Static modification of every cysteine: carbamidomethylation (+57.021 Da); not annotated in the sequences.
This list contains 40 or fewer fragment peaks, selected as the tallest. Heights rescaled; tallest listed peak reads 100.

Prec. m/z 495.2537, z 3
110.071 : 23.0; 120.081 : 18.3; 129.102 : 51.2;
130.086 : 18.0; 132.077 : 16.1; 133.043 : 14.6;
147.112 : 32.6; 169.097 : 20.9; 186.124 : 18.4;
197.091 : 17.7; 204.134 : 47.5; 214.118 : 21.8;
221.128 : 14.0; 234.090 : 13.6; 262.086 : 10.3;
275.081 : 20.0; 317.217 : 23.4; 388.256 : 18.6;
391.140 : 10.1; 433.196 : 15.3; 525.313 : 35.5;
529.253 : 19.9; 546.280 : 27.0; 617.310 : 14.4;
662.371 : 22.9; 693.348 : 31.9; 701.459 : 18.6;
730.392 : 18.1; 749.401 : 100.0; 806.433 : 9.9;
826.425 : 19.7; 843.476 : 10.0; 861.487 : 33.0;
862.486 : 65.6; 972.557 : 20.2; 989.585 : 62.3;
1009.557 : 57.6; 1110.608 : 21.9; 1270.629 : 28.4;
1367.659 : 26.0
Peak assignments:
m/z 147.11: y1
m/z 204.13: y2
m/z 317.22: y3
m/z 388.26: y4
m/z 525.31: y5
m/z 662.37: y6
m/z 749.40: y7
m/z 862.49: y8
m/z 1009.56: y9
m/z 1110.61: y10
m/z 1270.63: y11
m/z 214.12: b2
m/z 129.10: y1-H2O
m/z 130.09: y1-NH3
m/z 1367.66: y12-NH3
m/z 197.09: b2-NH3
m/z 186.12: a2
m/z 234.09: internal CT-CO
m/z 262.09: internal CT
m/z 275.08: internal NC
m/z 433.20: internal SHHA
m/z 110.07: Imm-H
m/z 120.08: Imm-F
m/z 133.04: Imm-C(cam)
Best candidate: VNCTFISHHAIGK - 99%
Mods: only the fixed ones | Chemical formula: C65H102N20O18S | Calculated monoisotopic mass: 1482.7402 Da | Precursor mass error: -0.6 ppm | Bond coverage: 11 of 12 | Precursor neutral mass: 1482.739 Da

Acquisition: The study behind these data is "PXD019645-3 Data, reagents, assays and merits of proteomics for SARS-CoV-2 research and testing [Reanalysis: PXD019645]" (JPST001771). Recorded for this sample: material: cells. The sample was digested using trypsin. Data acquired on Orbitrap Fusion Lumos.